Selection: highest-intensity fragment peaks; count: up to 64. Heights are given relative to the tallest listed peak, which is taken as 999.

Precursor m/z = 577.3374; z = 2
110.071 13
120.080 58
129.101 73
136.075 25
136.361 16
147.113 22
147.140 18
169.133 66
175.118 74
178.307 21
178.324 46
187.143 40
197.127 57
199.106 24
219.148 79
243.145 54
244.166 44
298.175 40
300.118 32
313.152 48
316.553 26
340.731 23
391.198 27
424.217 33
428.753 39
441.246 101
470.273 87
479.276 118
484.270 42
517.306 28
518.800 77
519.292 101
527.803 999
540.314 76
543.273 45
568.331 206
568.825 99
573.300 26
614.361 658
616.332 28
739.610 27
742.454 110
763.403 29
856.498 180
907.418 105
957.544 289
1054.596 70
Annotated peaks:
- y1 +R, 175.118
- y4 +TIQ, 517.306
- y5 +P, 614.361
- y6 +K, 742.454
- y7 +N, 856.498
- y7^2, 428.753
- y8 +T, 957.544
- y8^2, 479.276
- y9 +P, 1054.596
- y9^2, 527.803
- b2 +VP, 197.127
- b3 +T, 298.175
- b5 +NK, 540.314
- y8-18^2, 470.273
- y9-18^2, 518.800
- y9-17^2, 519.292
- a2, 169.133
- parent-18^2, 568.331
- parent-17^2, 568.825
- internal-PT, 199.106
- internal-NK, 243.145
- internal-PTN, 313.152
- internal-PTNK, 441.246
Peptide call: VPTNKPTIQR [0.99]
Formula: C50H88N16O15; Calculated monoisotopic mass: 1152.6615 Da; Error: -1.1 ppm; Backbone bonds with an ion: 7 of 9; Observed mass: 1152.660 Da; Order not shown by the fragments: T7-Q9

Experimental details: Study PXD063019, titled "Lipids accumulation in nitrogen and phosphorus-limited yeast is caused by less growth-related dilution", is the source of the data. The study's record names Yarrowia lipolytica and Rhodotorula toruloides. The sample: strain: IFO0880; material: cells; method: label-free data-dependent acquisition, Orbitrap Fusion Lumos. The proteins were cleaved with trypsin. Fragmentation used: HCD.